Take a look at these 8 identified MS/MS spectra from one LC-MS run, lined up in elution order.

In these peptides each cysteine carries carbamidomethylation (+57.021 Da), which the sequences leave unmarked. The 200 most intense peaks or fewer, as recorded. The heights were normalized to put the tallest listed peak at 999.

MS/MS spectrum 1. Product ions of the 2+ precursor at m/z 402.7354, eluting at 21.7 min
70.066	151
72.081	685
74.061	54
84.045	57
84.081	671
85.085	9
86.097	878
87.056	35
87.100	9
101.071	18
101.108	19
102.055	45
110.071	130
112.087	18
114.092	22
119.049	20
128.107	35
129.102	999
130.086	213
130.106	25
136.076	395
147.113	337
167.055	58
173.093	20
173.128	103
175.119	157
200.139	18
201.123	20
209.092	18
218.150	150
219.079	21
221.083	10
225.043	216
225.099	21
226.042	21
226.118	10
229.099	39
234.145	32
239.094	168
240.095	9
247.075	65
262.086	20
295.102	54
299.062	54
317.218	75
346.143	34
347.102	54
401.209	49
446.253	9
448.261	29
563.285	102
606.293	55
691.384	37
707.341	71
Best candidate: LKDMVAK
Confidence: 99%
Peak annotations:
m/z 72.081: immonium V
m/z 84.081: immonium K-NH3
m/z 85.085: immonium K-NH3 isotope
m/z 86.097: immonium L/I
m/z 87.100: immonium L/I isotope
m/z 101.108: immonium K
m/z 129.102: y1-H2O
m/z 130.086: y1-NH3
m/z 130.106: y1-H2O isotope
m/z 147.113: y1
m/z 200.139: y2-H2O
m/z 201.123: y2-NH3
m/z 218.150: y2
m/z 317.218: y3
m/z 346.143: internal DMV
m/z 448.261: y4
m/z 563.285: y5
m/z 691.384: y6

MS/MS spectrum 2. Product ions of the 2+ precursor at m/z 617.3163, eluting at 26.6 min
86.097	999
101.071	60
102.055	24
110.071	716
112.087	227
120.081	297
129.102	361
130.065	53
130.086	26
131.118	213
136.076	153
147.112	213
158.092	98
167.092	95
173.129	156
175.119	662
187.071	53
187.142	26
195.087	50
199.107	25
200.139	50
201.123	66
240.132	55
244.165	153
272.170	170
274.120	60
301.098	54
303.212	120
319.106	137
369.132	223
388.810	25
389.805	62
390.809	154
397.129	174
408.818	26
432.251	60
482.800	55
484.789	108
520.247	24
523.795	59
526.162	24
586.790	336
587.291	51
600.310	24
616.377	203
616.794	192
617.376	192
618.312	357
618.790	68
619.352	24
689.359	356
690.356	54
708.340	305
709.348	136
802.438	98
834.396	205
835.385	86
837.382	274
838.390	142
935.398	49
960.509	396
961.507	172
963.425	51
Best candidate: ICGTIAADEKR
Confidence: 99%
Peak annotations:
m/z 86.097: immonium L/I
m/z 102.055: immonium E
m/z 112.087: immonium R-NH3
m/z 158.092: y1-NH3
m/z 175.119: y1
m/z 274.120: b2
m/z 301.098: internal CGT-H2O
m/z 303.212: y2
m/z 319.106: internal CGT
m/z 432.251: y3
m/z 600.310: y5-H2O
m/z 689.359: y6
m/z 690.356: y6 isotope
m/z 802.438: y7
m/z 960.509: y9
m/z 961.507: y9 isotope

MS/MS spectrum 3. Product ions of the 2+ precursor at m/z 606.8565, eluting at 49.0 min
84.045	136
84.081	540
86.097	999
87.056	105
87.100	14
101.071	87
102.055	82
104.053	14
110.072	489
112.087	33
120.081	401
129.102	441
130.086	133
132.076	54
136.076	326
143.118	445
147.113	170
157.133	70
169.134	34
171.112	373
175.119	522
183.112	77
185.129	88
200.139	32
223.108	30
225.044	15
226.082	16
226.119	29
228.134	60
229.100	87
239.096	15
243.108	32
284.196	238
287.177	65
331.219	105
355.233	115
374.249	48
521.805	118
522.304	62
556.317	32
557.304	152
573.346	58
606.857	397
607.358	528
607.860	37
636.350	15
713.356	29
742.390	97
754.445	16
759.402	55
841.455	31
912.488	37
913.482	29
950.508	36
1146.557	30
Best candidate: AVLAVADLERR
Confidence: 99%
Peak annotations:
m/z 84.045: immonium E-H2O
m/z 86.097: immonium L/I
m/z 87.100: immonium L/I isotope
m/z 102.055: immonium E
m/z 112.087: immonium R-NH3
m/z 143.118: a2
m/z 157.133: internal LA-CO
m/z 171.112: b2
m/z 175.119: y1
m/z 185.129: internal LA
m/z 284.196: b3
m/z 331.219: y2
m/z 355.233: b4
m/z 521.805: y9^2
m/z 522.304: y9^2 isotope
m/z 556.317: y4-NH3
m/z 573.346: y4
m/z 606.857: p^2
m/z 607.358: p^2 isotope
m/z 607.860: p^2 2nd isotope
m/z 742.390: y6-NH3
m/z 759.402: y6
m/z 841.455: y7-NH3
m/z 912.488: y8-NH3

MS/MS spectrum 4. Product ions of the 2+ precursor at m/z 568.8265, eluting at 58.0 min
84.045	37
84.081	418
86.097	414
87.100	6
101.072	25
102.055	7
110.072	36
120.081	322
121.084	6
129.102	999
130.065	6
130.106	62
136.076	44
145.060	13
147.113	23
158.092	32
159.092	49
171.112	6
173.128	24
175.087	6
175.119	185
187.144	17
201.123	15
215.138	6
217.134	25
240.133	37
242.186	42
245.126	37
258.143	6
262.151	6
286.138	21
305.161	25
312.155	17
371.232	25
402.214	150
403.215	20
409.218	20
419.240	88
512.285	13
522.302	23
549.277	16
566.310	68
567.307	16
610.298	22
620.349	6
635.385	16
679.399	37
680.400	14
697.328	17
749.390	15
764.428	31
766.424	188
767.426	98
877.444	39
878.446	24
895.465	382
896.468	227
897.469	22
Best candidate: LKESLFPFR
Confidence: 99%
Peak annotations:
m/z 84.045: immonium E-H2O
m/z 84.081: immonium K-NH3
m/z 86.097: immonium L/I
m/z 87.100: immonium L/I isotope
m/z 102.055: immonium E
m/z 120.081: immonium F
m/z 121.084: immonium F isotope
m/z 158.092: y1-NH3
m/z 173.128: internal SL-CO
m/z 175.119: y1
m/z 201.123: internal SL
m/z 217.134: internal FP-CO
m/z 240.133: internal KE-H2O
m/z 242.186: b2
m/z 245.126: internal FP
m/z 258.143: internal KE
m/z 305.161: y2-NH3
m/z 371.232: b3
m/z 402.214: y3-NH3
m/z 403.215: y3-NH3 isotope
m/z 419.240: y3
m/z 512.285: y8^2
m/z 549.277: y4-NH3
m/z 566.310: y4
m/z 679.399: y5
m/z 680.400: y5 isotope
m/z 766.424: y6
m/z 767.426: y6 isotope
m/z 895.465: y7
m/z 896.468: y7 isotope
m/z 897.469: y7 2nd isotope
Apparently also in the isolation window: SGTEELLSFR/2 at m/z 569.79, with b2 145.060, y3 409.218, y4 522.302, y5 635.385, y6 764.428

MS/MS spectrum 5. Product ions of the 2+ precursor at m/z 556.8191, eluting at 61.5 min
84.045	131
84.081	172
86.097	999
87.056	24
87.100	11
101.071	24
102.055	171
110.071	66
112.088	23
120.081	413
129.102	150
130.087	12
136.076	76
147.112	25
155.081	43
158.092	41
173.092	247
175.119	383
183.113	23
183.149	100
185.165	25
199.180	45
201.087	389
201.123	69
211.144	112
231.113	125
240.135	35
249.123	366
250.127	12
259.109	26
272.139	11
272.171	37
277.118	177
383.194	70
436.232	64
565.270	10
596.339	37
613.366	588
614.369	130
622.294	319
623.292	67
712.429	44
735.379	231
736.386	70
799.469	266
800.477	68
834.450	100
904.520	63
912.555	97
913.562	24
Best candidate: AEISVPLIDR
Confidence: 99%
Peak annotations:
m/z 84.045: immonium E-H2O
m/z 86.097: immonium L/I
m/z 87.100: immonium L/I isotope
m/z 102.055: immonium E
m/z 112.088: immonium R-NH3
m/z 158.092: y1-NH3
m/z 173.092: a2
m/z 175.119: y1
m/z 183.113: internal IS-H2O
m/z 183.149: internal PL-CO
m/z 201.087: b2
m/z 201.123: internal IS
m/z 211.144: internal PL
m/z 272.139: y2-H2O
m/z 383.194: b4-H2O
m/z 596.339: y5-NH3
m/z 613.366: y5
m/z 614.369: y5 isotope
m/z 712.429: y6
m/z 799.469: y7
m/z 800.477: y7 isotope
m/z 912.555: y8
m/z 913.562: y8 isotope

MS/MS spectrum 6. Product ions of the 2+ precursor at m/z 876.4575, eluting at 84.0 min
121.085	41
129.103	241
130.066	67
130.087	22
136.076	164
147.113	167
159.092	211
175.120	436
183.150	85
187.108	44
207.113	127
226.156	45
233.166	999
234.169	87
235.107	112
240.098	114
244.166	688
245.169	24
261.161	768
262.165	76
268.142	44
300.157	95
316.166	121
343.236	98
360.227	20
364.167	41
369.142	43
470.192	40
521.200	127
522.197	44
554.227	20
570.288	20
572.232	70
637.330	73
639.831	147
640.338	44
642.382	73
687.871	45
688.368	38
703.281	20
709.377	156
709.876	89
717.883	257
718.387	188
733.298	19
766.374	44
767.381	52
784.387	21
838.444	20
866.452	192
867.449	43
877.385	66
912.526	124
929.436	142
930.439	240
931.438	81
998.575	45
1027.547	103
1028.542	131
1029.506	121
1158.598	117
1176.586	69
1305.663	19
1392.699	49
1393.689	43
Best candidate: FLVSFMDGGGVGEIVPK
Confidence: 99%
Peak annotations:
m/z 129.103: y1-H2O
m/z 130.087: y1-NH3
m/z 147.113: y1
m/z 187.108: internal VS
m/z 207.113: internal SF-CO
m/z 226.156: y2-H2O
m/z 233.166: a2
m/z 234.169: a2 isotope
m/z 235.107: internal SF
m/z 244.166: y2
m/z 245.169: y2 isotope
m/z 261.161: b2
m/z 262.165: b2 isotope
m/z 300.157: internal GEI
m/z 343.236: y3
m/z 360.227: b3
m/z 642.382: y6
m/z 912.526: y10
m/z 1027.547: y11
m/z 1028.542: y11 isotope
m/z 1158.598: y12
m/z 1305.663: y13
m/z 1392.699: y14

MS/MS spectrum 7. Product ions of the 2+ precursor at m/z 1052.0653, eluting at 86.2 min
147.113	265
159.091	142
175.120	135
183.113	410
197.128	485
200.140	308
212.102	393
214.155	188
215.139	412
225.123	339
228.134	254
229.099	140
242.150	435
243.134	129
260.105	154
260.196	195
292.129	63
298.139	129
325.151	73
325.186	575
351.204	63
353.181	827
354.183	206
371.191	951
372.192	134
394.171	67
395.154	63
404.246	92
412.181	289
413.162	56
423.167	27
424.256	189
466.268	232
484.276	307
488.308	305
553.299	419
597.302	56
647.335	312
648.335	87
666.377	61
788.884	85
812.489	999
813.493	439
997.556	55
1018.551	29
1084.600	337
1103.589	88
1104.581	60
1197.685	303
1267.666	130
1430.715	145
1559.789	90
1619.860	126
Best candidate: EIQIMQYLSGQPNIVEIK
Confidence: 99%
Peak annotations:
m/z 147.113: y1
m/z 200.140: internal NI-CO
m/z 212.102: internal PN
m/z 214.155: internal IQ-CO
m/z 215.139: a2
m/z 225.123: b2-H2O
m/z 228.134: internal NI
m/z 242.150: internal IQ
m/z 243.134: b2
m/z 260.105: internal MQ
m/z 260.196: y2
m/z 292.129: internal QY
m/z 325.186: internal PNI
m/z 353.181: b3-H2O
m/z 354.183: b3-H2O isotope
m/z 371.191: b3
m/z 372.192: b3 isotope
m/z 423.167: internal MQY
m/z 424.256: internal PNIV
m/z 466.268: b4-H2O
m/z 484.276: b4
m/z 488.308: y4
m/z 553.299: internal PNIVE
m/z 597.302: b5-H2O
m/z 812.489: y7
m/z 813.493: y7 isotope
m/z 1084.600: y10
m/z 1197.685: y11
m/z 1619.860: y14

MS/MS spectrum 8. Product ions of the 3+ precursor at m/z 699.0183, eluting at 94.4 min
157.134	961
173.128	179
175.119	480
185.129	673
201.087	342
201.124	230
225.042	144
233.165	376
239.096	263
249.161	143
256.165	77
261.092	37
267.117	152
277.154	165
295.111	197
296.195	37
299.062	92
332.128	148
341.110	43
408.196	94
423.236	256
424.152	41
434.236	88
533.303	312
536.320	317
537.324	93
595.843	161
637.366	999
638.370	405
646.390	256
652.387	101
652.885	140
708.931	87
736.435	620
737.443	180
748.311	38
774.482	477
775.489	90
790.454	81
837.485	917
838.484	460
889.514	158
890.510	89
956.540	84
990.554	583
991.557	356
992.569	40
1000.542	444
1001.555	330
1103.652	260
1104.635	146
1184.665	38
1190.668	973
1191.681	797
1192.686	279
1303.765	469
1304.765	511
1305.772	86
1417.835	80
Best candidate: LFEDNEYALYTVTLFTR
Confidence: 99%
Peak annotations:
m/z 175.119: y1
m/z 233.165: a2
m/z 423.236: y3
m/z 536.320: y4
m/z 537.324: y4 isotope
m/z 637.366: y5
m/z 638.370: y5 isotope
m/z 736.435: y6
m/z 737.443: y6 isotope
m/z 748.311: b6
m/z 837.485: y7
m/z 838.484: y7 isotope
m/z 1000.542: y8
m/z 1184.665: y10
Apparently also in the isolation window: ALAEMYLLSLTDKIVTSAR/3 at m/z 699.06, with b2 185.129, b3 256.165, y4 434.236, y5 533.303, y6 646.390, y7 774.482, y8 889.514, y9 990.554, y11 1190.668, y12 1303.765

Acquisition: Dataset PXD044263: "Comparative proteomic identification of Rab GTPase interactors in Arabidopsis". Organism(s): Arabidopsis thaliana. The study sought candidate interactors of post-Golgi Rab GTPases in Arabidopsis roots. GFP-tagged RAB-A5c, RAB-A2a and RAB-G3f were pulled down with anti-GFP beads from crosslinked microsomes, with untagged wild-type Col-0 plants as control, about three replicates per line. Interactor lists were ranked by comparing the proteomes. Digestion protease: trypsin. For these measurements the instrument was Q Exactive.